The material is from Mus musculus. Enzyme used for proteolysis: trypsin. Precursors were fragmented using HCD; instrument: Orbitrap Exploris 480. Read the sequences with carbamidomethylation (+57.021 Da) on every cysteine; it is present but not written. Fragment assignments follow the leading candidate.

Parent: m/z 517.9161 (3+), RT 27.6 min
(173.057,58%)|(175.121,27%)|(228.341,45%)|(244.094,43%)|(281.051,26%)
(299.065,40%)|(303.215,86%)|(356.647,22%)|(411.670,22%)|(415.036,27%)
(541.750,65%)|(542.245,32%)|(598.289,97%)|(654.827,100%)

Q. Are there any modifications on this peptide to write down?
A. None to report.

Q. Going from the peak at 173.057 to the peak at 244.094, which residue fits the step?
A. Observed difference: 71.037. Matching residue: alanine (A). Residue mass: 71.037.

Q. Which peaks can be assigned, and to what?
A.
y1 175.121
y2 303.215
y8(2+) 541.750
y9(2+) 598.289
y10(2+) 654.827
b2 173.057
b3 244.094

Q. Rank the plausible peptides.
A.
  DGALICTSCRDKR (0.99)

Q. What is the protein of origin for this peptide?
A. Coronin-1A (Coro1a, O89053), residues 187 to 199.

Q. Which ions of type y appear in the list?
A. y1, y2, y8, y9 and y10.